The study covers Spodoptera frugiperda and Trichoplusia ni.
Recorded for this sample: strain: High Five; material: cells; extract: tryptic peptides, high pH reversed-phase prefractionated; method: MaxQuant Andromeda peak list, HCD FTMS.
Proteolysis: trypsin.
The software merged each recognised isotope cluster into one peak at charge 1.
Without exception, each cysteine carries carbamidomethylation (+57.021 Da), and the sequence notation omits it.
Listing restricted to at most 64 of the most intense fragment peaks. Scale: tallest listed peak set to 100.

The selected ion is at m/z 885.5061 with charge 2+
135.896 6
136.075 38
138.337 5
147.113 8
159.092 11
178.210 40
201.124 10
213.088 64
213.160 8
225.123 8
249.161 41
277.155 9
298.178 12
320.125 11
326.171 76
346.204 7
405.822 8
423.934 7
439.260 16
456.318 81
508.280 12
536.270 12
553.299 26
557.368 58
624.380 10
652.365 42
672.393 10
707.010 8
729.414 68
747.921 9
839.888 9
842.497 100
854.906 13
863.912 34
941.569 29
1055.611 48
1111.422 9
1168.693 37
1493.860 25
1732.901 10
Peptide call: IYPDILNVIGN[Deamidated]TPLVK, 0.99
Modifications: deamidation on N11
Molecular formula: C83H136N18O24
Explained intensity: 74%
Organism: Trichoplusia ni
Marked peaks: 147.113 -> y1 | 456.318 -> y4 | 557.368 -> y5 | 672.393 -> y6 | 729.414 -> y7 | 842.497 -> y8 | 941.569 -> y9 | 1055.611 -> y10 | 1168.693 -> y11 | 1493.860 -> y14 | 277.155 -> b2 | 249.161 -> a2 | 213.088 -> internal-PD | 213.160 -> internal-VI | 326.171 -> internal-PDI | 553.299 -> internal-PDILN | 652.365 -> internal-PDILNV | 136.075 -> Y immonium